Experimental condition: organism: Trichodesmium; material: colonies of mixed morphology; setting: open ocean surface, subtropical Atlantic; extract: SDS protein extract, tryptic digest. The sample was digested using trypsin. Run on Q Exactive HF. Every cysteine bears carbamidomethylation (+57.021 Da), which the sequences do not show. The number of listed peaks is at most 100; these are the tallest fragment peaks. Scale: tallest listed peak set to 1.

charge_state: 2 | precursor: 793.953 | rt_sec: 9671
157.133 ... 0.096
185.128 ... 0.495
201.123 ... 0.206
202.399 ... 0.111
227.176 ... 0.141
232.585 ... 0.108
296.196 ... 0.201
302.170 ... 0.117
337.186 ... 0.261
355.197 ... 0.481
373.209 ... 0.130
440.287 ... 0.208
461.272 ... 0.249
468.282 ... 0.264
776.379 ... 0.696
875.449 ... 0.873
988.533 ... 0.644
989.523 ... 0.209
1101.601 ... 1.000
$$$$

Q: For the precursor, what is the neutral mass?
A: By the relation M = (m/z − 1.00728) × 2, M is 1585.891 Da.

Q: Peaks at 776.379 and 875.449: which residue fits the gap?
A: Observed difference: 99.070. Matching residue: valine (V). Residue mass: 99.068.

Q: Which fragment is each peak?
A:
m/z 461.27: y_4
m/z 776.38: y_7
m/z 875.45: y_8
m/z 988.53: y_9
m/z 1101.60: y_10
m/z 185.13: b_2
m/z 373.21: b_4
m/z 355.20: b_4-H2O
m/z 468.28: b_5-H2O
m/z 157.13: a_2
m/z 201.12: internal SI
m/z 227.18: internal II
m/z 302.17: internal TSI

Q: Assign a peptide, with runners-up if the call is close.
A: LATSIILVAEDNSLK
Confidence in the match: very high, 99%